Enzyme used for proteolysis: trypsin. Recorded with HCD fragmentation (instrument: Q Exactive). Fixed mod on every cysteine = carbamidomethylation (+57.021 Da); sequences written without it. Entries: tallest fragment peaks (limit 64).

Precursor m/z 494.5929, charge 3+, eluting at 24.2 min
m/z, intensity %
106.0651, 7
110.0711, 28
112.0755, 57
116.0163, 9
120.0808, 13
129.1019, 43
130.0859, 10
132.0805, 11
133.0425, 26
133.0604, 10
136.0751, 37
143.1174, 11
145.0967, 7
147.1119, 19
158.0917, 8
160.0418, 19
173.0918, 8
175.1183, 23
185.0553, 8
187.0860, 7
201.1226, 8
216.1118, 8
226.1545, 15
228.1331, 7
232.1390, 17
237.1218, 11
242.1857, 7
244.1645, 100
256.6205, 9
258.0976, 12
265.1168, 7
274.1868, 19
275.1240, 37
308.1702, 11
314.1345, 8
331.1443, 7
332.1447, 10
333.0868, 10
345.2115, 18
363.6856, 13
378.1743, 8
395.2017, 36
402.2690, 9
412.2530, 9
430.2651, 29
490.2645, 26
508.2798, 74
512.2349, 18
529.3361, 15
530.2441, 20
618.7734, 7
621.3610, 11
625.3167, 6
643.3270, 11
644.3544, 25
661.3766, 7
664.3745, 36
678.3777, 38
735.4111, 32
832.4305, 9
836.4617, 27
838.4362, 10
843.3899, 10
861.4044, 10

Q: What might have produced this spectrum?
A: KTSIVDCGIYTPK, 99%

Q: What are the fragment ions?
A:
* 129.1019 = y1-H2O
* 130.0859 = y1-NH3
* 133.0425 = immonium C(cam)
* 136.0751 = immonium Y
* 147.1119 = y1
* 226.1545 = y2-H2O
* 244.1645 = y2
* 331.1443 = internal CGI
* 333.0868 = internal DCG
* 345.2115 = y3
* 402.2690 = a4
* 412.2530 = b4-H2O
* 430.2651 = b4
* 490.2645 = y4-H2O
* 508.2798 = y4
* 529.3361 = b5
* 621.3610 = y5
* 644.3544 = b6
* 678.3777 = y6
* 843.3899 = b8-H2O
* 861.4044 = b8